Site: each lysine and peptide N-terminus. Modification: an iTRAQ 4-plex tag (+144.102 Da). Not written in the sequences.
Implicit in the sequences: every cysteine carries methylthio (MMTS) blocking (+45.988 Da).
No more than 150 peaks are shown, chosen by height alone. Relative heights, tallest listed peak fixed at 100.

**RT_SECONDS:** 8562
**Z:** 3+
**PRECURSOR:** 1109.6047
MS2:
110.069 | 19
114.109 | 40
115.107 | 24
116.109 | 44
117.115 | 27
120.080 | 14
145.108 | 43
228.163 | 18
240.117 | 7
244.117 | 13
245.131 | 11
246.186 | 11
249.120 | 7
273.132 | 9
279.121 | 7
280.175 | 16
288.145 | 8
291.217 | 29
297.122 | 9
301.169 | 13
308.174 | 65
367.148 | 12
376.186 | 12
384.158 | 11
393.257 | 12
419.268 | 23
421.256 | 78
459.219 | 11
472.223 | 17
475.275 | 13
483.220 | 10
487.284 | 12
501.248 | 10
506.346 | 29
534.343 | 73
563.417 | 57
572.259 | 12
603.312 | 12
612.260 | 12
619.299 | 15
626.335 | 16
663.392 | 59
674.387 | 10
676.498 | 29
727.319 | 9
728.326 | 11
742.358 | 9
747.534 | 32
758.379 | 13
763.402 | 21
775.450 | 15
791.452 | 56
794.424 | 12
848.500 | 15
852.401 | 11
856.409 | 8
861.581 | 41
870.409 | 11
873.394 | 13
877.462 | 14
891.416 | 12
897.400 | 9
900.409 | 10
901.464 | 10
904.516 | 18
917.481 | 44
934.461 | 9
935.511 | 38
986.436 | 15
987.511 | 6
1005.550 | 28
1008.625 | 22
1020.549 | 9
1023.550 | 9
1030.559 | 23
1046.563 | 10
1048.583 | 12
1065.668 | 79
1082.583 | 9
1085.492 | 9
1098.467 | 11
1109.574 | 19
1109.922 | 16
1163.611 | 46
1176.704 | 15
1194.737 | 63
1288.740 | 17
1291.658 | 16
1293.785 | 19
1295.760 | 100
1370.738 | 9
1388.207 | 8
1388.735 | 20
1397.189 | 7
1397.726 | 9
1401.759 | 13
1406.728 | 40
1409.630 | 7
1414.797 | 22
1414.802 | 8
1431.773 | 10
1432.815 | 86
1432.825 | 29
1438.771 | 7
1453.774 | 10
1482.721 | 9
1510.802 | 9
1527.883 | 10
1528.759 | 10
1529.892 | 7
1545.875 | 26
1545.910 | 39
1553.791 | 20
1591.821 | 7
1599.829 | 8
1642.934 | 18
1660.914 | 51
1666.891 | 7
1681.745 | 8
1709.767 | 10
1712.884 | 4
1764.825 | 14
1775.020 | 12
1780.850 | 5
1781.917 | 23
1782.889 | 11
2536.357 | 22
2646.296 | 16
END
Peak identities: y1 = 291.217, y2 = 563.417, y3 = 676.498, y4 = 747.534, y5 = 861.581, y6 = 1008.625, y7 = 1065.668, y9 = 1295.760, y10 = 1432.815, y11 = 1545.910, y12 = 1660.914, y16^2 = 1082.583, y20 = 2536.357, y23^2 = 1453.774, b1 = 308.174, b2 = 421.256, b3 = 534.343, b4 = 663.392, b5 = 791.452, b7 = 935.511, b8 = 1048.583, b9 = 1163.611, b10 = 1291.658, b12 = 1553.791, y8-H2O = 1176.704, y10-H2O = 1414.797, y11-H2O = 1527.883, y12-H2O = 1642.934, y22-H2O^2 = 1388.207, y22-NH3^2 = 1388.735, b7-H2O = 917.481, b8-H2O = 1030.559, b14-NH3 = 1764.825, a1 = 280.175, a2 = 393.257, a3 = 506.346, int. DFI = 376.186, immonium H = 110.069, immonium F = 120.080, tag reporter = 114.109, tag reporter = 115.107, tag reporter = 116.109, tag reporter = 117.115
Call: YLLEQGSLDQDFIDIHTEGFNALKK
Assignment confidence: 0.99
Mods: only the fixed ones
Elemental formula: C143[13C]9H236N35[15N]3O45
Monoisotopic mass: 3325.7560 Da
Share of listed intensity explained: 57%
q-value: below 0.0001
Species: Acidithiobacillus ferrooxidans
Order not shown by the fragments: G6-S7, D11-F12, T17-E18

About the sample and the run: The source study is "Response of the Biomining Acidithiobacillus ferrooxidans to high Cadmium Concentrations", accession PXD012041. Sample source (organism): Acidithiobacillus ferrooxidans ATCC 53993. Sample details: strain: ATCC 53993; material: cells; itraq mix: control (114), adapted to 100 mM CdSO4 (115), 60 min shock in 75 mM CdSO4 (116). The digesting enzyme was trypsin. Mass spectrometer used: TripleTOF 5600.